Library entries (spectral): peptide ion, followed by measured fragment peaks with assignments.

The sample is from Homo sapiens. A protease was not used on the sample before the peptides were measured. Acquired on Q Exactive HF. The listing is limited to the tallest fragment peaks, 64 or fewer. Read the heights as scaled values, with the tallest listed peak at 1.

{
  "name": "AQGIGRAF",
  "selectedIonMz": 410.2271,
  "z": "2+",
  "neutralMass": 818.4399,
  "data": [[70.0659, 0.06], [72.0816, 0.19], [83.6988, 0.05], [83.7045, 0.12], [83.7118, 0.06], [83.7181, 0.03], [86.0971, 0.13, "immonium L/I"], [89.0716, 0.68], [100.1127, 0.05], [120.0811, 0.11, "immonium F"], [123.0811, 0.03], [124.7622, 0.02], [125.0602, 0.03], [129.1026, 0.05], [130.7609, 0.02], [130.7659, 0.03], [130.7779, 0.05], [130.7892, 0.20], [130.7944, 0.04], [130.8034, 0.05], [130.8107, 0.03], [136.0760, 0.05], [137.3594, 0.03], [143.1181, 0.04], [149.7946, 0.02], [166.0501, 0.15], [166.0866, 0.07, "y1"], [167.0823, 0.06], [172.1080, 0.10, "a2"], [183.0769, 0.53, "b2-NH3"], [186.9639, 0.03], [191.3904, 0.03], [192.6217, 0.02], [197.1037, 0.05], [200.1033, 0.34, "b2"], [205.5012, 0.03], [209.7779, 0.03], [210.4947, 0.04], [210.5039, 0.04], [212.1646, 0.08], [232.5127, 0.03], [254.1516, 0.03], [257.0701, 0.11], [257.1245, 0.12, "b3"], [268.1407, 0.03], [275.0790, 0.03], [317.0252, 0.03], [333.0977, 0.04], [365.7043, 0.04], [375.1077, 0.04], [375.1437, 0.05], [384.1932, 0.04], [384.2363, 0.05, "internal GIGR"], [450.2462, 0.34, "y4"], [472.5067, 0.04], [485.5319, 0.03], [522.2951, 0.04], [523.1768, 0.06], [533.1982, 0.03], [563.3295, 0.09, "y5"], [620.3521, 1.00, "y6"], [821.3164, 0.12]]
}
Match confidence: firm, 98%

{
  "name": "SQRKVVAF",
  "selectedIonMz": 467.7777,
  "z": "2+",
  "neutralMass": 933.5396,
  "data": [[70.0658, 0.12], [72.0815, 0.41, "immonium V"], [74.0608, 0.06], [74.0972, 0.03], [83.6961, 0.03], [83.7044, 0.12], [84.0813, 0.11, "immonium K-NH3"], [86.0970, 0.17], [88.0763, 0.03], [100.1126, 0.10], [102.0555, 0.03], [105.0661, 0.03], [110.0716, 0.06], [118.1230, 0.03], [120.0811, 0.20, "immonium F"], [123.0808, 0.03], [129.1026, 0.15], [130.7744, 0.04], [130.7860, 0.09], [130.7986, 0.05], [136.0757, 0.08], [143.1183, 0.05], [165.0549, 0.06], [166.0863, 0.32, "y1"], [167.0824, 0.03], [169.0859, 0.02], [171.1128, 0.09], [171.1494, 0.03], [173.0814, 0.04], [182.0815, 0.15], [185.1654, 0.05], [216.0983, 0.05, "b2"], [237.1233, 0.31, "y2"], [283.1292, 0.03], [291.1798, 0.07, "b5-H2O^2+"], [300.1853, 0.05, "b5^2+"], [335.7032, 0.06], [372.2001, 0.04, "b3"], [394.2433, 0.03], [433.1490, 0.03], [444.7738, 0.03], [449.8300, 0.03], [450.0818, 0.10], [450.1627, 0.06], [450.2260, 0.03], [485.9002, 0.05], [500.2953, 0.05, "b4"], [523.1434, 0.04], [543.2797, 0.03], [554.3770, 0.04], [571.3701, 0.12, "a5"], [580.3558, 0.03], [599.3627, 0.16, "b5"], [642.4035, 0.19], [651.3969, 0.03], [655.1937, 0.02], [670.4462, 0.27], [698.4297, 0.30, "b6"], [724.3531, 0.04], [741.4725, 0.36, "a7"], [769.4655, 0.19, "b7"], [837.4366, 0.02], [934.5485, 1.00, "precursor"], [1161.7086, 0.07]]
}
Match confidence: firm, 99%